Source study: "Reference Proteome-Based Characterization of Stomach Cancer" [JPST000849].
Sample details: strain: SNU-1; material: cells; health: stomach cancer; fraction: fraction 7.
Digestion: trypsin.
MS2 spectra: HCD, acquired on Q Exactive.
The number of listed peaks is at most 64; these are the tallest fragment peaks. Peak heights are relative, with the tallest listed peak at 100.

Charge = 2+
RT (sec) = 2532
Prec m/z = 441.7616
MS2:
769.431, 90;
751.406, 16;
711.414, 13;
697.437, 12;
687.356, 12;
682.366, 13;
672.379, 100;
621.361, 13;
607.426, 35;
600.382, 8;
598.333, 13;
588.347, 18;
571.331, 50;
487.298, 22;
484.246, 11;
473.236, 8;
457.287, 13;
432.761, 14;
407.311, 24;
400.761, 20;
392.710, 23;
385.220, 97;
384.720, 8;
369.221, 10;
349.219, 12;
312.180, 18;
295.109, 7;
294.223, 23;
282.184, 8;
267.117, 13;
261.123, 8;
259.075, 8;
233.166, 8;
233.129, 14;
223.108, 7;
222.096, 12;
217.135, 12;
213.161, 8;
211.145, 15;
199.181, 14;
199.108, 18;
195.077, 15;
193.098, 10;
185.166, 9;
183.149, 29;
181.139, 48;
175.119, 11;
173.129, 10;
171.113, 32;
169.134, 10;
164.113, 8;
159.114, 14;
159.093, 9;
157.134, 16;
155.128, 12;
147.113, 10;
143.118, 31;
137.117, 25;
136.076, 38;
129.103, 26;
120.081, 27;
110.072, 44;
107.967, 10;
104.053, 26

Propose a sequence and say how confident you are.
IPTNYLR[Label:13C(6)] (prob. 99%)

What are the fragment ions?
181.139	y1 +R[Label:13C(6)]
294.223	y2 +L
457.287	y3 +Y
571.331	y4 +N
672.379	y5 +T
769.431	y6 +P
385.220	y6²⁺
211.145	b2 +IP
164.113	y1-NH3
183.149	a2
432.761	prec-H2O²⁺
171.113	PT-CO internal
199.108	PT internal
136.076	imm(Y)

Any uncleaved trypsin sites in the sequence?
None were missed.

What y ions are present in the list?
y1, y2, y3, y4, y5 and y6.